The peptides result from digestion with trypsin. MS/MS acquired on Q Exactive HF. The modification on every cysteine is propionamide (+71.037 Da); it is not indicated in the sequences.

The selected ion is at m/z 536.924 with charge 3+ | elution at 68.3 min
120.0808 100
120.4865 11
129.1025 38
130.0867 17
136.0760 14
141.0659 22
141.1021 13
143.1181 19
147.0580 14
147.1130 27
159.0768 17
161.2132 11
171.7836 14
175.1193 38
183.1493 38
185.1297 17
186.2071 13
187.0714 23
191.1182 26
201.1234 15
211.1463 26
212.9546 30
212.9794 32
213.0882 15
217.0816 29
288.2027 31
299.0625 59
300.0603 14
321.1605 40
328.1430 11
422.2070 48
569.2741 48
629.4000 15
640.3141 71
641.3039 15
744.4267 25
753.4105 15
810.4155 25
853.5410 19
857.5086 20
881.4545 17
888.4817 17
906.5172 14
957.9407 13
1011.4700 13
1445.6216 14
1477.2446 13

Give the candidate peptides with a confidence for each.
ADDSPLEAGLAFTCK
Chance of being right: 99%
Other contenders: none close

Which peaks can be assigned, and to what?
120.0808 → imm. F
129.1025 → y1-18
130.0867 → y1-17
147.1130 → y1
159.0768 → a2
187.0714 → b2
321.1605 → y2
422.2070 → y3
569.2741 → y4
640.3141 → y5
810.4155 → y7
881.4545 → y8

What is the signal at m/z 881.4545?
At m/z 881.4545 the ion is y8, which denotes the last 8 residues (AGLAFTCK), charge 1+.